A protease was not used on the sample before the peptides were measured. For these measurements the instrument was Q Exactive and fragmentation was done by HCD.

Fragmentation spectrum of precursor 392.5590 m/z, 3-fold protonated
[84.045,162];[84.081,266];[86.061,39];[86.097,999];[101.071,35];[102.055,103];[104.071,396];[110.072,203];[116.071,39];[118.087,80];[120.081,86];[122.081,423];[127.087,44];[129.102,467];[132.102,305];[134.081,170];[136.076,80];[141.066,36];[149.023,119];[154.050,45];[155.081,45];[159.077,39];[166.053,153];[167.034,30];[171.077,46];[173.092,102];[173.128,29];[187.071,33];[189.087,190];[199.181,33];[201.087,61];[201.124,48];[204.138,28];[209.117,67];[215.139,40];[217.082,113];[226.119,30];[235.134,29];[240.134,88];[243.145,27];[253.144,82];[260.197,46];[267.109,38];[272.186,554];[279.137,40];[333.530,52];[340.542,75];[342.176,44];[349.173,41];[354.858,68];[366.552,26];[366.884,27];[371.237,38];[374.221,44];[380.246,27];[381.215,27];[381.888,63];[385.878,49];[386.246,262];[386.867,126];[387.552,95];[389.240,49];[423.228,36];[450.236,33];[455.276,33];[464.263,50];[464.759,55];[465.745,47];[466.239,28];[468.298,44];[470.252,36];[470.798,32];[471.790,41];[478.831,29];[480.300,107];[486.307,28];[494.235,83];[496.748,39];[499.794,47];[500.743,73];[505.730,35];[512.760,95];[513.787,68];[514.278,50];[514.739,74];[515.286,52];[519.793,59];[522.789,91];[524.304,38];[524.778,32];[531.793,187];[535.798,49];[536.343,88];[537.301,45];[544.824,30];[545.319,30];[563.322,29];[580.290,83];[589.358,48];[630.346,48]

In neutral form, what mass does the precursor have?
1174.655 Da, the result of (m/z minus 1.00728) times 3.

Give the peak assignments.
132.10 = y1, 260.20 = y2, 389.24 = y3, 589.36 = y5, 480.30 = y8++, 544.82 = y9++, 217.08 = b2, 522.79 = b9++, 471.79 = y8-NH3++, 513.79 = b9-H2O++, 514.28 = b9-NH3++, 189.09 = a2, 84.05 = imm(E-H2O), 84.08 = imm(K-NH3), 86.10 = imm(L/I), 102.06 = imm(E)

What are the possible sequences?
SENKKSIEKL (confidence 95%)

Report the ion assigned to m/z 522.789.
Identity of m/z 522.789: b9++ - the first 9 residues (SENKKSIEK), charge 2+.